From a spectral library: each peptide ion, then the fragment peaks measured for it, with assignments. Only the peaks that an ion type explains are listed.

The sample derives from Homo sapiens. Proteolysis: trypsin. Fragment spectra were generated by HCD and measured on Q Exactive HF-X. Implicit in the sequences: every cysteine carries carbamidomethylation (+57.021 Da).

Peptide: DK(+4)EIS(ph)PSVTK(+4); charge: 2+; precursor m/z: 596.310
230.144 = 71 [b2-H2O]
231.128 = 10 [b2-NH3]
234.175 = 16 [y2-H2O]
248.154 = 51 [b2]
252.186 = 62 [y2]
351.254 = 14 [y3]
359.187 = 28 [b3-H2O]
377.197 = 52 [b3]
385.207 = 6 [internal PSVT]
438.282 = 7 [y4]
489.805 = 20 [y9-H3PO4 2+]
517.329 = 10 [y5-H2O]
535.339 = 94 [y5]
547.321 = 90 [parent-H3PO4 2+]
559.300 = 15 [b5-H3PO4]
587.307 = 7 [parent-H2O 2+]
604.360 = 53 [y6-H3PO4]
684.323 = 8 [y6-H2O]
702.341 = 19 [y6]
717.443 = 93 [y7-H3PO4]
815.430 = 11 [y7]
842.453 = 15 [b8-H3PO4]
846.486 = 100 [y8-H3PO4]
926.455 = 30 [y8-H2O]
943.503 = 8 [b9-H3PO4]
944.465 = 14 [y8]
1023.466 = 5 [b9-H2O]
P(correct): 99%

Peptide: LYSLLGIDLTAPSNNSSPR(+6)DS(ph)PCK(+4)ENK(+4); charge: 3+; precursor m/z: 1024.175
201.124 = 24 [internal SL]
227.175 = 18 [internal LL]
249.160 = 67 [a2]
265.180 = 18 [y2]
277.155 = 48 [b2]
296.196 = 22 [internal SLL-H2O]
314.208 = 36 [internal SLL]
346.177 = 100 [b3-H2O]
364.186 = 93 [b3]
449.276 = 23 [a4]
459.262 = 57 [b4-H2O]
477.269 = 39 [b4]
783.428 = 52 [y6]
852.441 = 19 [y7-H3PO4]
906.941 = 76 [y16-H3PO4 2+]
942.461 = 31 [y17-H3PO4 2+]
942.965 = 43 [y17-H3PO4 2+ M+1]
947.419 = 16 [y16-NH3 2+]
950.424 = 23 [y7]
955.934 = 83 [y16 2+]
991.451 = 39 [y17 2+]
1041.971 = 38 [y18 2+]
1049.520 = 29 [y19-H3PO4 2+]
1090.008 = 18 [y19-NH3 2+]
1098.526 = 53 [y19 2+]
1107.043 = 73 [y20-H3PO4 2+]
1147.515 = 27 [y20-NH3 2+]
1156.043 = 50 [y20 2+]
1163.571 = 21 [y21-H3PO4 2+]
1192.097 = 93 [y22-H3PO4 2+]
1212.579 = 17 [y21 2+]
1232.571 = 27 [y22-NH3 2+]
1241.094 = 92 [y22 2+]
1248.622 = 27 [y23-H3PO4 2+]
1297.630 = 30 [y23 2+]
1812.907 = 18 [y16-H3PO4]
1910.852 = 18 [y16]
1911.862 = 24 [y16 M+1]
P(correct): 90%

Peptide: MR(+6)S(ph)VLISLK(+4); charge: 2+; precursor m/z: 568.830
201.123 = 7 [internal IS]
264.222 = 18 [y2]
277.144 = 9 [b2-NH3]
294.169 = 8 [b2]
351.254 = 34 [y3]
363.192 = 5 [b3-H3PO4]
437.221 = 6 [b7 2+]
461.170 = 6 [b3]
462.259 = 26 [b4-H3PO4]
464.337 = 9 [y4]
503.313 = 3 [y8 2+]
519.841 = 100 [parent-H3PO4 2+]
559.820 = 7 [parent-H2O 2+]
575.345 = 13 [b5-H3PO4]
577.426 = 5 [y5]
645.322 = 5 [a5]
673.319 = 25 [b5]
676.489 = 4 [y6]
688.427 = 20 [b6-H3PO4]
745.515 = 5 [y7-H3PO4]
775.458 = 16 [b7-H3PO4]
786.406 = 22 [b6]
855.426 = 43 [b7-H2O]
873.437 = 6 [b7]
888.545 = 19 [b8-H3PO4]
958.522 = 5 [a8]
968.514 = 12 [b8-H2O]
986.525 = 4 [b8]
P(correct): 99%